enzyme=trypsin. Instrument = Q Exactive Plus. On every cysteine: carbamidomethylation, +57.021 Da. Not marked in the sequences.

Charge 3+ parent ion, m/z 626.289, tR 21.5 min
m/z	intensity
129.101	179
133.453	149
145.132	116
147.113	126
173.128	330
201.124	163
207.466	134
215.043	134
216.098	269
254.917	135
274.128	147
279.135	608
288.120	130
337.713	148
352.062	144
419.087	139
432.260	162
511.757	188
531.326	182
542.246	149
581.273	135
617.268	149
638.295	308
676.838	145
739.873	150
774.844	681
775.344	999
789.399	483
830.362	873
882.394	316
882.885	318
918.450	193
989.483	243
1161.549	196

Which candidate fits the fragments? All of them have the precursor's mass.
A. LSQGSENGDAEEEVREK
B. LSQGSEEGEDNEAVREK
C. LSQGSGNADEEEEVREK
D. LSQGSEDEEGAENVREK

A - LSQGSENGDAEEEVREK. Matches (b and y ions) = 12 for A, 7 for B, 9 for C and 7 for D.

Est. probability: 99%
Peak annotations: y(1) 147.113, y(3) 432.260, y(4) 531.326, y(6) 789.399, y(7) 918.450, y(8) 989.483, y(10) 1161.549, y(10)²⁺ 581.273, y(11)²⁺ 638.295, y(14)²⁺ 774.844, y(16)²⁺ 882.394, b(2) 201.124, y(1)-H2O 129.101, y(15)-NH3²⁺ 830.362, a(2) 173.128, SQ internal 216.098, y(14)²⁺+i 775.344